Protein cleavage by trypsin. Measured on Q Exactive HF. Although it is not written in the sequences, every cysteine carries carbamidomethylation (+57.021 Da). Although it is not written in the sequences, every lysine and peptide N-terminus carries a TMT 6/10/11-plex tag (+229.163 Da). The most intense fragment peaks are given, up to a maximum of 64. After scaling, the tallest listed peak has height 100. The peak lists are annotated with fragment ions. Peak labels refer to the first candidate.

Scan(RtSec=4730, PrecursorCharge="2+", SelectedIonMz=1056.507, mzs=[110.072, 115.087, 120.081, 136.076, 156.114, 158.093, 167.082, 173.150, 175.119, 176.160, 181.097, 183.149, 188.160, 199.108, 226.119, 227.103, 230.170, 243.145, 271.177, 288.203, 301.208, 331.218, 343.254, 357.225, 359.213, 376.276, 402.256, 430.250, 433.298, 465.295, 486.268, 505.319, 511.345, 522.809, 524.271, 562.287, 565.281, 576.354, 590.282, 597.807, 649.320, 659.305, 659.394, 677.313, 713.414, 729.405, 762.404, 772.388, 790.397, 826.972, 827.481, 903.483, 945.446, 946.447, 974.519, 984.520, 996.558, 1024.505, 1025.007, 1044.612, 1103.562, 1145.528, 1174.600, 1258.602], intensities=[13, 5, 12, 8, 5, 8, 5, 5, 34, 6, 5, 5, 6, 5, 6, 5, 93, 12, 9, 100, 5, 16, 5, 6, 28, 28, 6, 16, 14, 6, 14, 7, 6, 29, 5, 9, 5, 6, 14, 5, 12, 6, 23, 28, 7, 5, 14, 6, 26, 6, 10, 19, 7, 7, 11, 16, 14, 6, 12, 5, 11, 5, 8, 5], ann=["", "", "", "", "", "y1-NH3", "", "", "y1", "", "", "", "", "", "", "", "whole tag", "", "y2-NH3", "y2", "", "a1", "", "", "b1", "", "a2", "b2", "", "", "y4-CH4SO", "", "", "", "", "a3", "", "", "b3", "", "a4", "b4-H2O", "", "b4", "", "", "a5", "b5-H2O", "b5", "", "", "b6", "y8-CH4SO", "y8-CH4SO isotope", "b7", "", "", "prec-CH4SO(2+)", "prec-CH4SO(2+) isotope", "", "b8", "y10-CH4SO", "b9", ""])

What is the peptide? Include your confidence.
EACSILAEALCDM[Oxidation]DIR (prob. 99%)

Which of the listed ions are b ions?
b1, b2, b3, b4, b5, b6, b7, b8 and b9.

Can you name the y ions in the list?
y1 and y2.